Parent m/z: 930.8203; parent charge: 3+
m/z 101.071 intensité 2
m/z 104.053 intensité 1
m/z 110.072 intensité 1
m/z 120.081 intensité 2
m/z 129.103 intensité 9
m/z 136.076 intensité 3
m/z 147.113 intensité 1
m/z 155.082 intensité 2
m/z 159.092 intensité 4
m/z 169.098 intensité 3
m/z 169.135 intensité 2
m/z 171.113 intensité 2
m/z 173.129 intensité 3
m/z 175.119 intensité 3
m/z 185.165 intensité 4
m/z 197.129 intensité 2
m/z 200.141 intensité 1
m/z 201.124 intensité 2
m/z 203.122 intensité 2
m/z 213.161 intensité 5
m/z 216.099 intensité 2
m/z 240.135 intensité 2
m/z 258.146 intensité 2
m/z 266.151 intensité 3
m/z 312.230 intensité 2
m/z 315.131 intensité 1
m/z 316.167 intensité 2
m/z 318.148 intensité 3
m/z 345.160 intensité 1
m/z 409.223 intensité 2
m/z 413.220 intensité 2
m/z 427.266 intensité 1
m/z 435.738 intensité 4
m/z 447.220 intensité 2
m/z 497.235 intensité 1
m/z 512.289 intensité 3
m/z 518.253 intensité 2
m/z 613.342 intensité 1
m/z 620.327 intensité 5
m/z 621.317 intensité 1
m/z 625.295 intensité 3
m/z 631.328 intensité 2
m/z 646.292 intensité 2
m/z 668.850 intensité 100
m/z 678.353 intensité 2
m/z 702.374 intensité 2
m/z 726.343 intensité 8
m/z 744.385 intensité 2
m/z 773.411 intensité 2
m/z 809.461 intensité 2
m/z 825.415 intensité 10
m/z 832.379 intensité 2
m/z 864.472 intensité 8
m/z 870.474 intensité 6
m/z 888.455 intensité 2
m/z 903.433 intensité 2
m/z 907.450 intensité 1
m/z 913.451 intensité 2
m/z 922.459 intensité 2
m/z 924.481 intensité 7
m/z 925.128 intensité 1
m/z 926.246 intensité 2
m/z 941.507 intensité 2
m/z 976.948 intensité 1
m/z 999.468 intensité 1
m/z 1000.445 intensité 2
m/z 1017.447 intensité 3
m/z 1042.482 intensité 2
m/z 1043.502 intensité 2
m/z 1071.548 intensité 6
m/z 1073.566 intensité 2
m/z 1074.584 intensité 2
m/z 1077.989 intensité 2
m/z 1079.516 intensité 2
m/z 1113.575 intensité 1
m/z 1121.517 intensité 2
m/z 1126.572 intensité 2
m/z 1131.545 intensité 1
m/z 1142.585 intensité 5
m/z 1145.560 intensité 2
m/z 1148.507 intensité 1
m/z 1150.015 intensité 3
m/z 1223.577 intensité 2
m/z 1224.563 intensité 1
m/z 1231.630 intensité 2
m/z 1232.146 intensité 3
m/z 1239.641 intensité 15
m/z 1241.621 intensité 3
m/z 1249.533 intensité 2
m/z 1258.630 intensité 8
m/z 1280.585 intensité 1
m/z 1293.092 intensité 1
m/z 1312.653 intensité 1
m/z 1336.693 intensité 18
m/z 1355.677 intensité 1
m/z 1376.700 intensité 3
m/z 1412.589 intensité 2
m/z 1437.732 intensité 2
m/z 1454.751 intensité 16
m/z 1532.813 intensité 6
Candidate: GASLGEMWNAKLPVPPAFVVTSEAYR
Confidence in the match: 99%
Modified residues: none
Formula: C128H196N32O36S
Matched intensity: 67%
Bond coverage: 16 of 25
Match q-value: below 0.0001
From protein: Phosphoenolpyruvate synthase (ppsA, Q6LY97)
Taxon: Methanococcus maripaludis
Neutral mass: 2789.439 Da
Annotation: 175.119 is y1 +R | 409.223 is y3 +AY | 625.295 is y5 +SE | 726.343 is y6 +T | 825.415 is y7 +V | 924.481 is y8 +V | 1071.548 is y9 +F | 1142.585 is y10 +A | 1239.641 is y11 +P | 620.327 is y11²⁺ | 1336.693 is y12 +P | 668.850 is y12²⁺ | 1532.813 is y14 +PV | 1231.630 is y22²⁺ | 216.099 is b3 +GAS | 646.292 is b7 | 1017.447 is b10 +WNA | 1258.630 is b12 +KL | 1355.677 is b13 +P | 1454.751 is b14 +V | 907.450 is y8-NH3 | 497.235 is b6-H2O | 1437.732 is b14-NH3 | 101.071 is a2 | 169.098 is internal PA | 169.135 is internal PV-CO | 171.113 is internal LG | 173.129 is internal SL-CO | 197.129 is internal PV | 200.141 is internal AK | 201.124 is internal SL | 240.135 is internal SLG-H2O | 258.146 is internal SLG | 266.151 is internal PPA | 316.167 is internal PAF | 413.220 is internal PPAF | 427.266 is internal NAKL | 512.289 is internal PPAFV | 104.053 is immonium M | 120.081 is immonium F | 136.076 is immonium Y | 159.092 is immonium W

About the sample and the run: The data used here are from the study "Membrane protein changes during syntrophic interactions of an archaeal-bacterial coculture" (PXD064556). The study covers Nitratidesulfovibrio vulgaris str. Hildenborough and Methanococcus maripaludis S2. Sample details: treatment: monoculture; material: whole cells; medium: CCMA medium, anaerobic, 37 °C; time: stationary phase. enzyme=trypsin. MS instrument: Orbitrap Exploris 480 | fragmentation: HCD.